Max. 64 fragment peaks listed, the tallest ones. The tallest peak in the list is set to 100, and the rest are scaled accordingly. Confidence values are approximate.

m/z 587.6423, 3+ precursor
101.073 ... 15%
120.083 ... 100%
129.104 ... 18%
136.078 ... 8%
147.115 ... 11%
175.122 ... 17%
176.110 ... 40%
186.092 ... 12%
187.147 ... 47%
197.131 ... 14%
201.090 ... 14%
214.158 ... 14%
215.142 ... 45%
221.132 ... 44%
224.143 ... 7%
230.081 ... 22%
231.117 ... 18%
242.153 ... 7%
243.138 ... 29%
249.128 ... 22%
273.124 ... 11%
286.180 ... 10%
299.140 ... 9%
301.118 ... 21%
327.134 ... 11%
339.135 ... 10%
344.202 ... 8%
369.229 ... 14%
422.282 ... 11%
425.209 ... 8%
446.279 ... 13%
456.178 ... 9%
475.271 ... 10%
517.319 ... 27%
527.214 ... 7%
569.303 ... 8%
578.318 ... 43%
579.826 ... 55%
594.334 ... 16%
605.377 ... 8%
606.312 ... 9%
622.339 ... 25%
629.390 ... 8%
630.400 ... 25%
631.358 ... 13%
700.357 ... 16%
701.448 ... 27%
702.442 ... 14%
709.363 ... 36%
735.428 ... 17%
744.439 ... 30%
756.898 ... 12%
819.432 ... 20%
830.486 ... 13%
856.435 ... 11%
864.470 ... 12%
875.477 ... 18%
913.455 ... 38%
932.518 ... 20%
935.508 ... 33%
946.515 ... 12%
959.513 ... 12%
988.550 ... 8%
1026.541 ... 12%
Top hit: FTLTGSQLGFN[+0.9840]GDFKK
Match confidence: 0.99
Molecular formula: C81H121N19O25
Monoisotopic mass: 1759.8781 Da
Error: +15.3 ppm
Share of listed intensity explained: 32%
Cleavages seen: 9 of 15
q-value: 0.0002
Measured neutral mass: 1759.905 Da
Order not shown by the fragments: F1-T2, T4-Q7, G12-D13, F14-K15
Peak annotations: Imm-F at 120.083; a2 at 221.132; y8 at 913.455; y6 at 709.363; b2 at 249.128; b2-H2O at 231.117; y1-H2O at 129.104; y5 at 594.334; y13 2+ at 700.357; Imm-Q at 101.073; y14 2+ at 756.898; y9 at 1026.541; y3 at 422.282; int. GSQ at 273.124; y1 at 147.115; y7 at 856.435; b3-H2O at 344.202

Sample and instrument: Sample conditions: material: bacterial cells; medium: meat simulation medium; time: exponential growth phase. Enzymatic digestion was performed using trypsin. Recorded with HCD fragmentation (instrument: Q Exactive HF-X).